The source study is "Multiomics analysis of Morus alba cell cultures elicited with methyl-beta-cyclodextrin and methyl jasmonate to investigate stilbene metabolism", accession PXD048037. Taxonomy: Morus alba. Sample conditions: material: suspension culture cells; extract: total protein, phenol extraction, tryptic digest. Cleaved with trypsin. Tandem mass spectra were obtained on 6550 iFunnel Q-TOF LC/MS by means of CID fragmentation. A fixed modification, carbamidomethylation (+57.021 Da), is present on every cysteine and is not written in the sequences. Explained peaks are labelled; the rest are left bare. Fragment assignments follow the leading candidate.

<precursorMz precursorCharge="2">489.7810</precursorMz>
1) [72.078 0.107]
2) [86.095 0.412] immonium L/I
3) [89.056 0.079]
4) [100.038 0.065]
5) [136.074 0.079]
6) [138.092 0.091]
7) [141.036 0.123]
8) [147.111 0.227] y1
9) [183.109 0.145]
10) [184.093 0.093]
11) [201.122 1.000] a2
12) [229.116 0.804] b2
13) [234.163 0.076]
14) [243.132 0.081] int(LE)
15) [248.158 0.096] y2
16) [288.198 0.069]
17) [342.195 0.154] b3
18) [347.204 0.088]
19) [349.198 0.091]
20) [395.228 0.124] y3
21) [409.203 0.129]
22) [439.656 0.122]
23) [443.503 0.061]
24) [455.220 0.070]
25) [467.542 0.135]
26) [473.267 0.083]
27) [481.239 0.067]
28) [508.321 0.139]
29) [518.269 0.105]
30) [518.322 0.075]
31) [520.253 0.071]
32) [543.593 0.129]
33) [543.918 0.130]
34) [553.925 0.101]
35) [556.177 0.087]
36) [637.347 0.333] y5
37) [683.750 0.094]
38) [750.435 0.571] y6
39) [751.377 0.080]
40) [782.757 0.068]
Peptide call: DLLEIFTK
Reliability: 0.99
Alternative assignments: none found
Elemental formula: C46H75N9O14
Mass error: +4.2 ppm
Matched intensity: 57%
Neutral mass: 977.547 Da
Stretches of unproven order: D1-L2, E4-I5